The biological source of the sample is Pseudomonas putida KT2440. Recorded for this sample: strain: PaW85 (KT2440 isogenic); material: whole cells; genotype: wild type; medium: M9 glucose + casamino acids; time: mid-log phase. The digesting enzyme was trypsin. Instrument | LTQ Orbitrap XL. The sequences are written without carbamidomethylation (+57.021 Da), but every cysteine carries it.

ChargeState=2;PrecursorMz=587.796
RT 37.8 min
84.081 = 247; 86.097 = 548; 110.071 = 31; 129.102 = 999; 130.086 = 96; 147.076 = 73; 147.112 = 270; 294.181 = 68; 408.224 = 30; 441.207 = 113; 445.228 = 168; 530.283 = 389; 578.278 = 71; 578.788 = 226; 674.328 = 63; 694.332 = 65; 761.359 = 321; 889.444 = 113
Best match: DGIKSHENFK
Certainty: possible, 50%
Lower-ranked matches: DGLKSHENFK, possible, 50%
Marked peaks under the best match:
84.081 = 247 immonium K-NH3; 86.097 = 548 immonium L/I; 110.071 = 31 immonium H; 129.102 = 999 y1-H2O; 130.086 = 96 y1-NH3; 147.076 = 73 ?; 147.112 = 270 y1; 294.181 = 68 y2; 408.224 = 30 y3; 441.207 = 113 b8++; 445.228 = 168 y7++; 530.283 = 389 y9++; 578.278 = 71 ?; 578.788 = 226 p-H2O++; 674.328 = 63 y5; 694.332 = 65 ?; 761.359 = 321 y6; 889.444 = 113 y7